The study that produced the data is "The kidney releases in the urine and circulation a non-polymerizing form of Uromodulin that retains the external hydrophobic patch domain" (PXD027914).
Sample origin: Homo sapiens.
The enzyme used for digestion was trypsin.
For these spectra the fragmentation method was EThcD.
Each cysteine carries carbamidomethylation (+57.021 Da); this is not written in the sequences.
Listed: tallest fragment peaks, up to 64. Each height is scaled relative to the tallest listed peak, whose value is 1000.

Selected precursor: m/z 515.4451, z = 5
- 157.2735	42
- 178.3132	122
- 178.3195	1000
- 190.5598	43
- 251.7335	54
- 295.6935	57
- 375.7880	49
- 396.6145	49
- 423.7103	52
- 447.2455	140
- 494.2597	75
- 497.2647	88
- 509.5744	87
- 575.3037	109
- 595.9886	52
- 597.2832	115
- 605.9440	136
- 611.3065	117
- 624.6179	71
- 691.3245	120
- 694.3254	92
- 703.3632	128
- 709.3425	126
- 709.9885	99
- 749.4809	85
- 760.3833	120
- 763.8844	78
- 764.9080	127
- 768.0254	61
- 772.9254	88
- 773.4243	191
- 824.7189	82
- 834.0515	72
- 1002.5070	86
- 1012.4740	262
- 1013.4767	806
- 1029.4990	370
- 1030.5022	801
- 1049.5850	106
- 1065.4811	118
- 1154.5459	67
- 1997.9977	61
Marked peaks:
597.2832	z10(2+)
624.6179	z16(3+)
709.9885	z18(3+)
447.2455	c3
575.3037	c4
703.3632	c5
760.3833	c6
494.2597	c8(2+)
611.3065	c10(2+)
691.3245	c11(2+)
768.0254	c19(3+)
1065.4811	b18-H2O(2+)
First choice: SRWQQGNIFSCSVM[+15.9949]HEALHNR
Posterior probability: 90%
Elemental formula: C108H165N37O33S2
Calculated monoisotopic mass: 2572.1812 Da
Precursor mass error: +3.1 ppm
Bonds covered: 8 of 20
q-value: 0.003
Protein match: Immunoglobulin heavy constant gamma 3 (IGHG3, P01860)
Taxon: Homo sapiens
Residues whose order the peaks leave open: S1-W3, N7-I8, F9-S10, S12-H19, N20-R21